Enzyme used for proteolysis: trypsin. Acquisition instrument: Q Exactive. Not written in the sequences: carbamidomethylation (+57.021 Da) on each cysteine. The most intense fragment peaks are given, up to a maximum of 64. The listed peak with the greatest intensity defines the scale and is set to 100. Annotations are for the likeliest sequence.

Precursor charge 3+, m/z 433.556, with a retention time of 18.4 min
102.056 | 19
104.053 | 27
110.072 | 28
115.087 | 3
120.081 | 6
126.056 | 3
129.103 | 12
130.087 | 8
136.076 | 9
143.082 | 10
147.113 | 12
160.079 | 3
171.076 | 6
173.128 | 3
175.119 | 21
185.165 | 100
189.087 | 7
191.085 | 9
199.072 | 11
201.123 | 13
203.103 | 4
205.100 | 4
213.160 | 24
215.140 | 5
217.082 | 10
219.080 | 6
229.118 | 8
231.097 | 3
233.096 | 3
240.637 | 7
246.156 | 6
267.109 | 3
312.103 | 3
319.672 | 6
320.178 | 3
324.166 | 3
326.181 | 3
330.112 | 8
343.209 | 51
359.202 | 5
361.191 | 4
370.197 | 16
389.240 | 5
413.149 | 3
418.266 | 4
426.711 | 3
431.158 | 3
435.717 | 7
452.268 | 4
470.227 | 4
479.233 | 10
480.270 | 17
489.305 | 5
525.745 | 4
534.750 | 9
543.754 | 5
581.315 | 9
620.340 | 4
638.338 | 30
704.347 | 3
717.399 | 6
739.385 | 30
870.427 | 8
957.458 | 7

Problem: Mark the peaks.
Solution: 175.119 y1 +R, 246.156 y2 +A, 343.209 y3 +P, 480.270 y4 +H, 240.637 y4(2+), 581.315 y5 +T, 638.338 y6 +G, 319.672 y6(2+), 739.385 y7 +T, 370.197 y7(2+), 870.427 y8 +M, 435.717 y8(2+), 957.458 y9 +S, 479.233 y9(2+), 543.754 y10(2+) +E, 213.160 b2 +LV, 326.181 y3-NH3, 361.191 y7-H2O(2+), 426.711 y8-H2O(2+), 470.227 y9-H2O(2+), 534.750 y10-H2O(2+), 185.165 a2, 189.087 internal ES-CO, 191.085 internal SM-CO, 199.072 internal ES-H2O, 201.123 internal VE-CO, 205.100 internal MT-CO, 217.082 internal ES, 219.080 internal SM, 229.118 internal VE, 233.096 internal MT, 102.056 imm E, 104.053 imm M, 110.072 imm H

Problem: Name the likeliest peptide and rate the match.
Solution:
1. LVESMTGTHPAR - 99%

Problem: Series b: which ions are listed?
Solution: b2.

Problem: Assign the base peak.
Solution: m/z 185.165 is identified as a2, representing the first 2 residues (LV), charge 1+, minus CO.